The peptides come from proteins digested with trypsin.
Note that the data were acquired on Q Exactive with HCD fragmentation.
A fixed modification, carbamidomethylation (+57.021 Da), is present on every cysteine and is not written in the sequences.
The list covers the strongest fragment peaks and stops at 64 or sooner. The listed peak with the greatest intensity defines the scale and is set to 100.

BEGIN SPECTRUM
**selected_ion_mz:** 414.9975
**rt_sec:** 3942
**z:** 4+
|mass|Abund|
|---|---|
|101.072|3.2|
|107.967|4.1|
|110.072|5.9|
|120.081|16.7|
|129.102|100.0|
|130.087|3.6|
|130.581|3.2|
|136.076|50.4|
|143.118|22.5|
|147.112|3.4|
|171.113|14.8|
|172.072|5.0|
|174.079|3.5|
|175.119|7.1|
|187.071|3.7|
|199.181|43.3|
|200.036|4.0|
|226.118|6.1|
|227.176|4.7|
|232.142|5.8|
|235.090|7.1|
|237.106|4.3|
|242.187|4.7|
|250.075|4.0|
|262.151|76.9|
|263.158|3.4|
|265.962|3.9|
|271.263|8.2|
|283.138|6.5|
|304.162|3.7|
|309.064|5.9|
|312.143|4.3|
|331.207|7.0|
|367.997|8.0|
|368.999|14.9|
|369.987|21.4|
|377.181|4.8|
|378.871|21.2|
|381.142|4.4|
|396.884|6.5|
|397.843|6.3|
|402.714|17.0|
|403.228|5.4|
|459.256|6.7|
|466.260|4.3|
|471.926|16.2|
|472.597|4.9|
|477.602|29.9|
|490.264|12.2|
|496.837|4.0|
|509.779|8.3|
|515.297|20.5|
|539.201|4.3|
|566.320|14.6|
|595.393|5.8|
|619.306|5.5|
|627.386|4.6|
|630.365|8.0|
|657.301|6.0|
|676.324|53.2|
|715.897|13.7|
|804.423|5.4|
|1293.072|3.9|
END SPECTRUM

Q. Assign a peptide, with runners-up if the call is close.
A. {"IIGNKLTLKGEIDSR": "99%"}

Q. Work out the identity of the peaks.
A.
- 262.15: y_2
- 676.32: y_6
- 199.18: a_2
- 477.60: y_13³⁺
- 143.12: int(IG-CO)
- 515.30: y_14³⁺
- 402.71: y_7²⁺
- 171.11: int(IG)
- 566.32: y_10²⁺
- 715.90: y_13²⁺
- 490.26: y_4
- 509.78: y_9²⁺
- 630.37: y_11²⁺
- 175.12: y_1
- 459.26: y_8²⁺
- 619.31: y_5
- 804.42: y_7
- 172.07: int(GN)
- 377.18: y_3
- 227.18: b_2
- 242.19: int(KL)
- 187.07: int(GE)

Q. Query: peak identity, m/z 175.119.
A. m/z 175.119 corresponds to y_1, i.e. the last residue (R), charge 1+.

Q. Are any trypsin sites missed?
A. Yes, 2: after K5 and K9.

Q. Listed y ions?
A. y1, y2, y3, y4, y5, y6, y7, y8, y9, y10, y11, y13 and y14.

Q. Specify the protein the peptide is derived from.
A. Platelet-activating factor acetylhydrolase (Pla2g7, Q60963), residues 363 to 377.